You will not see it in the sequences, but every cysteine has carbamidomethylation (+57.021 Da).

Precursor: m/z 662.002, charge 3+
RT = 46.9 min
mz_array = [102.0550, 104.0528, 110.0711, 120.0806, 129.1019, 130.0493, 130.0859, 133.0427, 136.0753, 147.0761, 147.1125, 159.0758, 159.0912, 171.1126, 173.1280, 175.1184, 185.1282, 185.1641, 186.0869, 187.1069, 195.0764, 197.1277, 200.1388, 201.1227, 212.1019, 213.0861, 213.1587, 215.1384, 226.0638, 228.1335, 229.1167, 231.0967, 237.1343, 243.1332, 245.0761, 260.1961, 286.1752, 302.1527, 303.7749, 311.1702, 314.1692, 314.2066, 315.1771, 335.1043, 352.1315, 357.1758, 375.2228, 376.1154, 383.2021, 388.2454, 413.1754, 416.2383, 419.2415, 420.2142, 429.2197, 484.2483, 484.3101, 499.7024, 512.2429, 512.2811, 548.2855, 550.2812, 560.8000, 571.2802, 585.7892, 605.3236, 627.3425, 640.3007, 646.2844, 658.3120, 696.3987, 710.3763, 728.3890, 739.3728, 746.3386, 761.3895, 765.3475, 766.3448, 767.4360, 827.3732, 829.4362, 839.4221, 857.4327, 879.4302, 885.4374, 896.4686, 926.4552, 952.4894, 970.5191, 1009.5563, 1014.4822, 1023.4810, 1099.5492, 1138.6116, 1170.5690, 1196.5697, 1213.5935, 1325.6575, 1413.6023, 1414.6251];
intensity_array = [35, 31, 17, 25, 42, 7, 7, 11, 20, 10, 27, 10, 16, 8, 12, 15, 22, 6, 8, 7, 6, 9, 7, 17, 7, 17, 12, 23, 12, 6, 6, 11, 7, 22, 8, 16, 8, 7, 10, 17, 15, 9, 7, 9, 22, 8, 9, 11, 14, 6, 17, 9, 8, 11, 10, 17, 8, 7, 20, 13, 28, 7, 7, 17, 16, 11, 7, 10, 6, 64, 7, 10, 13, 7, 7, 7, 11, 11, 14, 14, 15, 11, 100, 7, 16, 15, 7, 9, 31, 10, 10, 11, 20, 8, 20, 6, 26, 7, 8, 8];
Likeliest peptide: VRELETEIENISSTHVQ - 99%
Modifications: none; Molecular formula: C83H138N24O32; Calculated mass: 1982.9909 Da; Protein match: Major antigen-like (LOC116302485, A0A6P8ILG1); Protein positions: 418-434; Neutral mass: 1982.984 Da; Termini: one end was not made by the enzyme; Order taken from the database: V1-E5, H15-V16
Peaks accounted for:
857.4327 b(7)
658.3120 y(6)
102.0550 immonium E
970.5191 b(8)
1213.5935 b(10)
1099.5492 b(9)
413.1754 int(SSTH)
484.2483 y(4)
571.2802 y(5)
110.0711 immonium H
885.4374 y(8)
829.4362 a(7)
383.2021 y(3)
728.3890 b(6)
839.4221 b(7)-18
420.2142 b(7)-18^2+
1014.4822 y(9)
147.0761 y(1)
429.2197 b(7)^2+
640.3007 y(6)-18
710.3763 b(6)-18
357.1758 int(IEN)
627.3425 b(5)
130.0493 y(1)-17
550.2812 b(9)^2+
1196.5697 b(10)-17
228.1335 y(2)-18
229.1167 y(2)-17

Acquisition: The specimen is from Actinia fragacea. Digestion enzyme: trypsin. Which instrument and fragmentation? Q Exactive HF and HCD.